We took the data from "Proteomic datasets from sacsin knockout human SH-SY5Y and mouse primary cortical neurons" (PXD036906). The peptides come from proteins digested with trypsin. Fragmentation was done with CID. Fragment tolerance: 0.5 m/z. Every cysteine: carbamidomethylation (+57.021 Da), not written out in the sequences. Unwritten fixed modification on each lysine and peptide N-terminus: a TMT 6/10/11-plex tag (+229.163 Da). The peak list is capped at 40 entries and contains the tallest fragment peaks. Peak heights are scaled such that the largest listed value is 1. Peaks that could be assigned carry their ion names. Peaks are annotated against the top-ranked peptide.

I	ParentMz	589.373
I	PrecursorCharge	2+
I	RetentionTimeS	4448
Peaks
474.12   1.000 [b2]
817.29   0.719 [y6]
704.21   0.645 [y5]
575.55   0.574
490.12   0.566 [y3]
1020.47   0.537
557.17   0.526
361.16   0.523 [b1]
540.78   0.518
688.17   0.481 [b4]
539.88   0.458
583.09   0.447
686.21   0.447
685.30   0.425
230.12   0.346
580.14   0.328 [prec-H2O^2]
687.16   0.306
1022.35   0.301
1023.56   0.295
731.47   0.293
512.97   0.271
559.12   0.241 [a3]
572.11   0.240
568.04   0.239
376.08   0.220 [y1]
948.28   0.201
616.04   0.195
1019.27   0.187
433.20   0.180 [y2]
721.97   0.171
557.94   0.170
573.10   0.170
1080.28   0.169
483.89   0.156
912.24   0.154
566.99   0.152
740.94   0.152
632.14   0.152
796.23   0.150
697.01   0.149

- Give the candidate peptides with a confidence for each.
  MLLTGGK (90%)

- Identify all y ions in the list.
  y1, y2, y3, y5 and y6.

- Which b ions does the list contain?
  b1, b2 and b4.

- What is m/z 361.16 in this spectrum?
  It is b1 at m/z 361.16: the first residue (M), charge 1+.

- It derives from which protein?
  Protein TANC2 (Tanc2, A2A690), residues 8 to 14.